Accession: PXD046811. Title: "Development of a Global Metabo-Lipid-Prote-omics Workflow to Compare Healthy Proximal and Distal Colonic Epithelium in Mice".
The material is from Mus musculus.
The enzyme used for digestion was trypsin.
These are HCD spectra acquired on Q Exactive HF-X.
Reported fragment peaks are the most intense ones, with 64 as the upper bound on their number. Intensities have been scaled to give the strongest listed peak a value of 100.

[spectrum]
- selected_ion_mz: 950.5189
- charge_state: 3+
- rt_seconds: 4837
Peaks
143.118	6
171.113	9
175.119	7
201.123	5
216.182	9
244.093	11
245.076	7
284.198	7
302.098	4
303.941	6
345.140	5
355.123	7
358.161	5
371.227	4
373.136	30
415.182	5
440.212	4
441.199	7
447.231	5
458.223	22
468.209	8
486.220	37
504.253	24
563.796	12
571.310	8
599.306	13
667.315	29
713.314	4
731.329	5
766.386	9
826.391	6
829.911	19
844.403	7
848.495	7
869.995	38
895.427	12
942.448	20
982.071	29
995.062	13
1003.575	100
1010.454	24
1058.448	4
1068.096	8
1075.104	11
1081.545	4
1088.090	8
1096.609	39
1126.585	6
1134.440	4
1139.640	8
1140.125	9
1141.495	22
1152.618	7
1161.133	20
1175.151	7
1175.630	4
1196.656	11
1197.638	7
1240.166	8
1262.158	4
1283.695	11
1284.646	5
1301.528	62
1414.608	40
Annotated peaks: 143.118 is a2, 171.113 is b2, 175.119 is y1, 284.198 is b3, 345.140 is int(SAEG), 371.227 is b4, 826.391 is b9-H2O, 844.403 is b9, 869.995 is y15(2+), 995.062 is y18-NH3(2+), 1003.575 is y18(2+), 1068.096 is y19(2+), 1088.090 is y20-NH3(2+), 1096.609 is y20(2+), 1152.618 is y21-NH3(2+), 1161.133 is y21(2+), 1196.656 is y22(2+), 1240.166 is y23(2+), 1283.695 is y24(2+)
Match: GLLSSAEGEPAVPVLSNHRPPQPLK[+43.0058]GR [long shot, 35%]
Neutral mass: 2848.535 Da